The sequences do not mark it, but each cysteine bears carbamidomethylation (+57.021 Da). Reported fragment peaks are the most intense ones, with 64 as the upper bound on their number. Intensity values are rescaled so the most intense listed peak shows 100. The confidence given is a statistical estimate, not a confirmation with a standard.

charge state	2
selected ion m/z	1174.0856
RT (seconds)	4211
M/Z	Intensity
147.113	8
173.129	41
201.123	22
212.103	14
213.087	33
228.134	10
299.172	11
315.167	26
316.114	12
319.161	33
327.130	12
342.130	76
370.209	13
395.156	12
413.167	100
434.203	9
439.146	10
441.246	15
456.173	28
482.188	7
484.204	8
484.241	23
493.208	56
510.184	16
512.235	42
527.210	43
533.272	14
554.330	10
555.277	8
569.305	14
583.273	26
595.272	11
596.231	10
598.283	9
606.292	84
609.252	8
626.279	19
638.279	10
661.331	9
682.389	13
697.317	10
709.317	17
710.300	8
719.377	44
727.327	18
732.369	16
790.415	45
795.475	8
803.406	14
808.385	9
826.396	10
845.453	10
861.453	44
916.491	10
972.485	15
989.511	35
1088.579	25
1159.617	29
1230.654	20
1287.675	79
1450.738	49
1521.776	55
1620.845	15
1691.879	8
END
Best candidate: SINPDEAVAYGAAVQAAILSGDKS
Assignment confidence: very likely
Other candidates: none found
Mods: none
Elemental formula: C101H163N27O37
Calculated mass: 2346.1703 Da
Explained intensity: 47%
Backbone bonds with an ion: 15 of 23
Protein match: Heat shock cognate 71 kDa protein (HSPA8, P11142)
Protein positions: 362-385
Organism: Homo sapiens
Precursor neutral mass: 2346.157 Da
Order taken from the database: S1-I2, P4-E6, L19-S24
Fragment matches: 606.292 is y6+ | 1287.675 is y14+ | 1521.776 is y16+ | 1450.738 is y15+ | 790.415 is y8+ | 719.377 is y7+ | 861.453 is y9+ | 173.129 is a2+ | 989.511 is y10+ | 1159.617 is y12+ | 315.167 is b3+ | 1088.579 is y11+ | 201.123 is b2+ | 1230.654 is y13+ | 727.327 is b7+ | 709.317 is b7-H2O+ | 1620.845 is y17+ | 972.485 is y10-NH3+ | 638.279 is b6-H2O+ | 826.396 is b8+ | 808.385 is b8-H2O+ | 1691.879 is y18+ | 710.300 is b7-NH3+

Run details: This sample is of Homo sapiens origin. The sample: clinical group: histologically normal; time: fetal; material: testis; extract: SDS-PAGE gel protein fractionation; method: gel fractionation, LTQ Orbitrap Velos; fraction: 08. These are HCD spectra.